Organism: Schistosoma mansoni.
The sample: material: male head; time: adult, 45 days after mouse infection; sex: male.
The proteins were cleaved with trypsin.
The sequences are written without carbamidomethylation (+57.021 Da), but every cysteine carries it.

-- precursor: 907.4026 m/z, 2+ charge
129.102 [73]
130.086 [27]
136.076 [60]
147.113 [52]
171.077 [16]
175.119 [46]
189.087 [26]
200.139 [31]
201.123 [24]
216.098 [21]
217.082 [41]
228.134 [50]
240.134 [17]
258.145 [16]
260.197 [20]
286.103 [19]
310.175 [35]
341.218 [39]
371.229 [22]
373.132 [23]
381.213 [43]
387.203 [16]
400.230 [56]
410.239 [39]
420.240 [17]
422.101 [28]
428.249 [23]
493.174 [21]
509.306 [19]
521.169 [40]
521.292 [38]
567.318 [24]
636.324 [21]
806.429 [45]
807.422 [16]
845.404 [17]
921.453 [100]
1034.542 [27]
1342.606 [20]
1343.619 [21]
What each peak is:
y1 +K 147.113
y4 +SSV 420.240
y5 +T 521.292
y6 +D 636.324
y8 +GI 806.429
y9 +N[Deamidated] 921.453
y10 +L 1034.542
b2 +SE 217.082
y1-H2O 129.102
y1-NH3 130.086
b3-H2O 286.103
b4-H2O 373.132
a2 189.087
Top hit: SESSMEELN[Deamidated]GIDTSSVK 98%
Modifications: deamidation on N9 | Elemental formula: C72H120N18O34S | Share of listed intensity explained: 40% | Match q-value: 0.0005 | Source protein: Mucin-5AC-like (G4VSD6) | Protein positions: 62-78 | Precursor neutral mass: 1812.791 Da | Residues whose order the peaks leave open: S1-E2, S3-E7, G10-I11, S14-V16